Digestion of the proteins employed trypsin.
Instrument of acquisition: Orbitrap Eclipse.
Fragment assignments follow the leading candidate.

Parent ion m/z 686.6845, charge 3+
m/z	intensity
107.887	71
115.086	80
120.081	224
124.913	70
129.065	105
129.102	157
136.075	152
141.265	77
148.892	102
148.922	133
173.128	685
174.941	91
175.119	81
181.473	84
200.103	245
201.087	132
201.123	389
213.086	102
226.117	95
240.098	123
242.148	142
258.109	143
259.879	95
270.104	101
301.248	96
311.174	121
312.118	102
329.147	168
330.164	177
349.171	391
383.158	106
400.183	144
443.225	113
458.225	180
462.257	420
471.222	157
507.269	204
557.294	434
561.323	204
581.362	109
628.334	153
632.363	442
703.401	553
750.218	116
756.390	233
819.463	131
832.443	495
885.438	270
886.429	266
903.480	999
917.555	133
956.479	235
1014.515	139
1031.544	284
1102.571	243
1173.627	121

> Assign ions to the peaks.
129.102 (y1-18); 173.128 (a2); 200.103 (int. AQ); 201.087 (int. EA); 201.123 (b2); 240.098 (int. EQ-18); 242.148 (int. AAV); 258.109 (int. EQ); 329.147 (int. AQE); 330.164 (b3); 349.171 (y3); 400.183 (int. AQEA); 458.225 (b4); 462.257 (y4); 507.269 (y10-18^2+); 557.294 (b5); 561.323 (y5); 628.334 (b6); 632.363 (y6); 703.401 (y7); 756.390 (b7); 832.443 (y8); 885.438 (b8); 903.480 (y9); 956.479 (b9); 1014.515 (y10-17); 1031.544 (y10); 1102.571 (y11); 1173.627 (y12)

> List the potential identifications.
#1 SLEQVAQEAAQAEAAVLSDK: 0.99